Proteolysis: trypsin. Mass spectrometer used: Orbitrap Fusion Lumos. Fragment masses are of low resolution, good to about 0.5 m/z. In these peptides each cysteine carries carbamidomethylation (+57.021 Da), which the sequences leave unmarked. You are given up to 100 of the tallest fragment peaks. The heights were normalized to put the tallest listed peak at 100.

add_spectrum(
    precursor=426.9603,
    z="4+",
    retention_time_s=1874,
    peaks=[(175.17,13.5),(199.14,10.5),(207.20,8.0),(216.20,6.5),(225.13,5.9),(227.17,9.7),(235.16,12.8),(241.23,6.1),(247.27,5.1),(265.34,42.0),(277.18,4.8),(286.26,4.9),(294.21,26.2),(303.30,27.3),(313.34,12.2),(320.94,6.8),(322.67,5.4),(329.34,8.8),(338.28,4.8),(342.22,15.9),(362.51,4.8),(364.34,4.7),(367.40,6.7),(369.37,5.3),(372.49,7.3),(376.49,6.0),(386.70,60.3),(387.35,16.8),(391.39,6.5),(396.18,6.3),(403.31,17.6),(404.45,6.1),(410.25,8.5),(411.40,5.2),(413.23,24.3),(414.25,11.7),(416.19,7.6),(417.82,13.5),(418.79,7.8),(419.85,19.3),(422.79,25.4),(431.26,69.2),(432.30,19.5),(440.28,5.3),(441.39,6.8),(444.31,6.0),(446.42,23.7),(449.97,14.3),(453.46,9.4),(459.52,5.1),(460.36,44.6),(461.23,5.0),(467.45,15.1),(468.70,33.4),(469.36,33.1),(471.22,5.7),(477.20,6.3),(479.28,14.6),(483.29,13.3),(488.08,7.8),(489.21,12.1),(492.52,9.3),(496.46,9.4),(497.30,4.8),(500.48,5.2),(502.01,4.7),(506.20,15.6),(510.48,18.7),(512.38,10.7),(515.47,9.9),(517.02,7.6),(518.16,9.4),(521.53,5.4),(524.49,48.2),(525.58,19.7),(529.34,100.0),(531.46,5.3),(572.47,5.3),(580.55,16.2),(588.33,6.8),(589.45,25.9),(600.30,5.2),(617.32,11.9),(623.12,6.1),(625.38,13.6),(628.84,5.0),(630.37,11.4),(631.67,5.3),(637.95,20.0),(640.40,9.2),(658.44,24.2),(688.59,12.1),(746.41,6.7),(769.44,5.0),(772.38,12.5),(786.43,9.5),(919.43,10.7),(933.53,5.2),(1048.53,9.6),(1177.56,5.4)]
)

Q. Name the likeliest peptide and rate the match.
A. RHHPEDFQEPEKR
Confidence in the match: 99%

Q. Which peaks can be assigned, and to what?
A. y1 at 175.17, b3^2+ at 216.20, y4^2+ at 265.34, b2-NH3 at 277.18, y2-NH3 at 286.26, b2 at 294.21, y2 at 303.30, b5^2+ at 329.34, b6^2+ at 386.70, a3 at 403.31, b3-H2O at 413.23, parent-H2O^4+ at 422.79, b3 at 431.26, y3 at 432.30, b7^2+ at 460.36, y7^2+ at 467.45, b11^3+ at 468.70, b8^2+ at 524.49, y4 at 529.34, y9^2+ at 589.45, y10^2+ at 637.95, y5-H2O or b5-NH3 at 640.40, y5 at 658.44, y6-NH3 at 769.44, b6 at 772.38, y6 at 786.43, b7 at 919.43, y7 at 933.53, y8 at 1048.53, y9 at 1177.56

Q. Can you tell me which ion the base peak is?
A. The ion at m/z 529.34 is y4, corresponding to the last 4 residues (PEKR), charge 1+.